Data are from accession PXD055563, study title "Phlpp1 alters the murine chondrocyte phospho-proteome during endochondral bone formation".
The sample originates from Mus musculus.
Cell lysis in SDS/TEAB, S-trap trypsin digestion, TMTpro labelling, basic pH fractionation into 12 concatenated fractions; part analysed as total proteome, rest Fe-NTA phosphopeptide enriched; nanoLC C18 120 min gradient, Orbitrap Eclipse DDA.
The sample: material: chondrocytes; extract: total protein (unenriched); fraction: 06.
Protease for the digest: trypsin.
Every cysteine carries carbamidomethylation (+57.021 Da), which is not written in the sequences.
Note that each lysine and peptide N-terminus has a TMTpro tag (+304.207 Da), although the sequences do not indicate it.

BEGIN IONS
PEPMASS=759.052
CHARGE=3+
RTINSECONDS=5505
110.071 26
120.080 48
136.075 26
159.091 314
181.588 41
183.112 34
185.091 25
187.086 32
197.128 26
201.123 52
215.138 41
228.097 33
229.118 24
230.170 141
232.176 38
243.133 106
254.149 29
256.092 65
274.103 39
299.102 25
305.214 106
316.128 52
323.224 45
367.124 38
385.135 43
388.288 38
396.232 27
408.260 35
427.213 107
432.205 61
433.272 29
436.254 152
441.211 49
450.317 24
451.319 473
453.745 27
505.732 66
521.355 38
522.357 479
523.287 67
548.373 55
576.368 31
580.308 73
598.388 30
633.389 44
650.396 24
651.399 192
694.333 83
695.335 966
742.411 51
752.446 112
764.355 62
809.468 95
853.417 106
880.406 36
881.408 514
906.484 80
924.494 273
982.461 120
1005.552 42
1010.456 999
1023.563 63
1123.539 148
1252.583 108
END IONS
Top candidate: MSGDWELEVN[+0.9840]GTEAK - 99%
Calculated mass: 2274.1335 Da; Matched intensity: 81%; Bonds covered: 14 of 14; Measured neutral mass: 2274.134 Da; Order not fixed by the main ion series: none
Assignments: 451.319 -> y1+ +K, 522.357 -> y2+ +A, 651.399 -> y3+ +E, 752.446 -> y4+ +T, 809.468 -> y5+ +G, 924.494 -> y6+ +N[+0.9840], 1023.563 -> y7+ +V, 436.254 -> b1+ +M, 523.287 -> b2+ +S, 580.308 -> b3+ +G, 695.335 -> b4+ +D, 881.408 -> b5+ +W, 1010.456 -> b6+ +E, 1123.539 -> b7+ +L, 1252.583 -> b8+ +E, 633.389 -> y3-H2O+, 396.232 -> y5-H2O++, 906.484 -> y6-H2O+, 453.745 -> y6-H2O++, 1005.552 -> y7-H2O+, 408.260 -> a1+, 853.417 -> a5+, 982.461 -> a6+, 201.123 -> internal EV-CO, 215.138 -> internal EL-CO, 229.118 -> internal EV, 243.133 -> internal EL, 256.092 -> internal N[+0.9840]GT-H2O, 274.103 -> internal N[+0.9840]GT, 316.128 -> internal WE, 159.091 -> Imm-W, 305.214 -> intact tag